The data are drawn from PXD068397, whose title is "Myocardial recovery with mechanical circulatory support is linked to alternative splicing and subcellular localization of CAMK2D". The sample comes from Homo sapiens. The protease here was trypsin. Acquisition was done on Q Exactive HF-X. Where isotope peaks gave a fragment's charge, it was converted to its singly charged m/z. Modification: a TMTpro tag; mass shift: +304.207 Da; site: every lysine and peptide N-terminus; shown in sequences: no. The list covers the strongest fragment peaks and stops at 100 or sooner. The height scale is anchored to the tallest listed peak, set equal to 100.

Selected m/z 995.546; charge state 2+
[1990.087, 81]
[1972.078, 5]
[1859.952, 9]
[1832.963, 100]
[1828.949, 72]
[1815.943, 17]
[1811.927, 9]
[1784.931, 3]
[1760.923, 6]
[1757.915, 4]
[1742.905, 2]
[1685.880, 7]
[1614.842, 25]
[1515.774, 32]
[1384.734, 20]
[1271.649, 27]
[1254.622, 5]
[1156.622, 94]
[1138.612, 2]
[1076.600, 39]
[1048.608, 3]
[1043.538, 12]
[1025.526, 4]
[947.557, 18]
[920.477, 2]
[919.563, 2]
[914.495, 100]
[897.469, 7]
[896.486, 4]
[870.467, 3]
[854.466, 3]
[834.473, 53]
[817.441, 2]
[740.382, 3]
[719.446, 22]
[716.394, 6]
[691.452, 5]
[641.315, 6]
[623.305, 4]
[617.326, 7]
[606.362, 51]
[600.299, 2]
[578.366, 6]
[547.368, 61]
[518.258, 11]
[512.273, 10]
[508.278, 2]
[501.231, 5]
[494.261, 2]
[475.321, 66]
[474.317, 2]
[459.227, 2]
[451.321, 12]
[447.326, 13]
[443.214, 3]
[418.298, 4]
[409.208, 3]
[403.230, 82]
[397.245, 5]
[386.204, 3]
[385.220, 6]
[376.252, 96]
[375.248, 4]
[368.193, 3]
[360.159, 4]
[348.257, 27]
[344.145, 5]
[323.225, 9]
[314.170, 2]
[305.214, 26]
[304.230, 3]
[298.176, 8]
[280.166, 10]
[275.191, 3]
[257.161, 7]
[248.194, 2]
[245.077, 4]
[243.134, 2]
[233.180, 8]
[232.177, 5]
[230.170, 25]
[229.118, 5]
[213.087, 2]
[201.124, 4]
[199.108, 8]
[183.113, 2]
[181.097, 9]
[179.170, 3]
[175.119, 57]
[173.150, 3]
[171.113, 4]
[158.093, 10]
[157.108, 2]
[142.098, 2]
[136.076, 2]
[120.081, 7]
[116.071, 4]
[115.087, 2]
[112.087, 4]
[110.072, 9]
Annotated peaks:
- 112.087: immonium R-NH3
- 157.108: y1-H2O
- 158.093: y1-NH3
- 171.113: internal PT-CO
- 175.119: y1
- 181.097: internal PT-H2O
- 183.113: internal TV-H2O
- 199.108: internal PT
- 201.124: internal TV
- 229.118: internal ID
- 243.134: internal LE
- 245.077: internal DE
- 257.161: y2-NH3
- 280.166: internal PTV-H2O
- 298.176: internal PTV
- 305.214: cleaved tag
- 314.170: internal VVD
- 344.145: internal VDE
- 348.257: a1
- 360.159: internal MID
- 376.252: b1
- 385.220: y3-H2O
- 386.204: y3-NH3
- 397.245: internal PTVV
- 403.230: y3
- 443.214: internal VVDE
- 447.326: a2
- 459.227: internal VMID
- 475.321: b2
- 501.231: y4-NH3
- 512.273: internal PTVVD
- 518.258: y4
- 578.366: a3
- 600.299: y5-NH3
- 606.362: b3
- 617.326: y5
- 641.315: internal PTVVDE
- 691.452: a4
- 716.394: y6
- 719.446: b4
- 817.441: y7
- 834.473: b5
- 896.486: y8-H2O
- 897.469: y8-NH3
- 914.495: y8
- 919.563: a6
- 947.557: b6
- 1025.526: y9-H2O
- 1043.538: y9
- 1048.608: a7
- 1076.600: b7
- 1138.612: y10-H2O
- 1156.622: y10
- 1254.622: y11-NH3
- 1271.649: y11
- 1384.734: y12
- 1515.774: y13
- 1614.842: y14
- 1990.087: precursor
Peptide candidates:
1. AVMIDLEPTVVDEVR	near certain, 99%
Modifications: only the fixed ones
From protein: Tubulin alpha-8 chain (TUBA8, Q9NY65)
Protein positions: 65-79
Protein's organism: Homo sapiens
Order not fixed by the main ion series: E13-V14